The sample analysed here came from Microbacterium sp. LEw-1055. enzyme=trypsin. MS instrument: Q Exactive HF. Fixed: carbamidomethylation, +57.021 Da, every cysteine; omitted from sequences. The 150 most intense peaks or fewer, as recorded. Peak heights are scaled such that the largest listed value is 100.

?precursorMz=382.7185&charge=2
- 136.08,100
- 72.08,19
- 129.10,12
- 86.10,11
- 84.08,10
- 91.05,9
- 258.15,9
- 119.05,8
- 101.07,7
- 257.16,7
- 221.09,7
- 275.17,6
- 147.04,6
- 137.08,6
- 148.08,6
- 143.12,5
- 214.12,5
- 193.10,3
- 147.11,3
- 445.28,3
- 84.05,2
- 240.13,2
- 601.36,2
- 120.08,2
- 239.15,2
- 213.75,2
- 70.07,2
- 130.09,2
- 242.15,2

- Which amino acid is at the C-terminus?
  Lysine, K.

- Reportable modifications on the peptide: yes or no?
  No, none.

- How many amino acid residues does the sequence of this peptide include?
  A total of 7 residues.

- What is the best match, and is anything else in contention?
  1. YGVGIQK (secure, 99%)

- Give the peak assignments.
  72.08 immonium V, 84.05 immonium Q-17, 84.08 immonium K-17, 86.10 immonium L/I, 101.07 immonium Q, 129.10 y1-18, 130.09 y1-17, 136.08 immonium Y, 137.08 immonium Y isotope, 147.11 y1, 193.10 a2, 214.12 int(GVG), 221.09 b2, 242.15 int(IQ), 257.16 y2-18, 258.15 y2-17, 275.17 y2, 445.28 y4, 601.36 y6

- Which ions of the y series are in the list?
  y1, y2, y4 and y6.